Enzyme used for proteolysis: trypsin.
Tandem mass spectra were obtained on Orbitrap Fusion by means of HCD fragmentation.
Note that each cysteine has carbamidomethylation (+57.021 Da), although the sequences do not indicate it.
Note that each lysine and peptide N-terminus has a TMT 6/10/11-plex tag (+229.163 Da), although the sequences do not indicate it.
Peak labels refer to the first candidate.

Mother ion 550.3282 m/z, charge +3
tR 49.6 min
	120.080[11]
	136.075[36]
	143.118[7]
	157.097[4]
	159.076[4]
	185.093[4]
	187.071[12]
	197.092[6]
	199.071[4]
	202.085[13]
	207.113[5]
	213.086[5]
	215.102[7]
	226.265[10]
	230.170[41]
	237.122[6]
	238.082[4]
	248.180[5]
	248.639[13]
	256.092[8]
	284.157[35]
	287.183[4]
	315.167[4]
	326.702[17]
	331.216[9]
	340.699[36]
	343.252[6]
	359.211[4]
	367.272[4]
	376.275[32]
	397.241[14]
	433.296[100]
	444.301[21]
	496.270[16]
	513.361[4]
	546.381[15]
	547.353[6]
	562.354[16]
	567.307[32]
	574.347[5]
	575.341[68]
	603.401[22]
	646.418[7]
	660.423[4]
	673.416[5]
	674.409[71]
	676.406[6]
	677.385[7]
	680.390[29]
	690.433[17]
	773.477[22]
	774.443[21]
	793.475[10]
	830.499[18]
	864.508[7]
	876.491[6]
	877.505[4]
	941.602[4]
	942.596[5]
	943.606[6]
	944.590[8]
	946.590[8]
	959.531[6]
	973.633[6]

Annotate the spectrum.
376.275	y1 +K
433.296	y2 +G
546.381	y3 +L
603.401	y4 +G
690.433	y5 +S
876.491	y7 +GE
331.216	b1 +T
444.301	b2 +L
575.341	b3 +M
674.409	b4 +V
773.477	b5 +V
830.499	b6 +G
646.418	a4
157.097	internal-VG
159.076	internal-GE-CO
187.071	internal-GE
315.167	internal-SGLG
230.170	cleaved tag

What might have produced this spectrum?
TLMVVGESGLGK, confident

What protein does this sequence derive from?
Septin-2 (SEPTIN2, Q15019), residues 39 to 50; the same sequence is also encoded elsewhere (other genes: 1).

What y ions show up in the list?
y1, y2, y3, y4, y5 and y7.

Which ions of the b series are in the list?
b1, b2, b3, b4, b5 and b6.